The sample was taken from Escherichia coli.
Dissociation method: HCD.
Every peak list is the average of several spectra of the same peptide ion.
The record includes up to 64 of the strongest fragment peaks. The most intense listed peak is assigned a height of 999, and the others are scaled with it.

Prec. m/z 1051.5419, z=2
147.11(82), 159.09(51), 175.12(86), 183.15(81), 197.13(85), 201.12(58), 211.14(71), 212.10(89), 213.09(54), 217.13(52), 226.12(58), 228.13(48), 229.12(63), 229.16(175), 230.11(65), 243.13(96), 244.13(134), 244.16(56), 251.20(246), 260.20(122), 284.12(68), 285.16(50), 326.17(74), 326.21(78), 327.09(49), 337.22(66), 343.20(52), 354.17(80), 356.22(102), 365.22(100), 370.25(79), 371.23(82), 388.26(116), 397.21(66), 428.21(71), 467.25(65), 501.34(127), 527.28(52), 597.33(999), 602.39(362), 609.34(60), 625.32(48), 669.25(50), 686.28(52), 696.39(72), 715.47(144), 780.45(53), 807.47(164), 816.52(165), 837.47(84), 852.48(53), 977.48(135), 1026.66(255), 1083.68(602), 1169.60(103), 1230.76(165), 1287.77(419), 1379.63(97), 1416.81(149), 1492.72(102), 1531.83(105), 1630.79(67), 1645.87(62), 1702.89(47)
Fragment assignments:
y1: 147.11
PL-CO internal: 183.15
a2: 201.12
PL internal: 211.14
b2: 229.12
y2: 260.20
TLQ internal: 343.20
y3-H2O: 370.25
y3-NH3: 371.23
y3: 388.26
y4: 501.34
y5: 602.39
b7-NH3: 669.25
b7: 686.28
y6: 715.47
y7: 816.52
y9: 1026.66
y10: 1083.68
y11: 1230.76
y12: 1287.77
y13: 1416.81
y14: 1531.83
y15: 1645.87
y16: 1702.89
Matches:
- LDNGGNDEGFGPLTITLQLK (near certain)
PTMs: none | Matched intensity: 45% | Bonds covered: 16 of 19 | Stretches of unproven order: L1-D2, N3-G4, P12-L13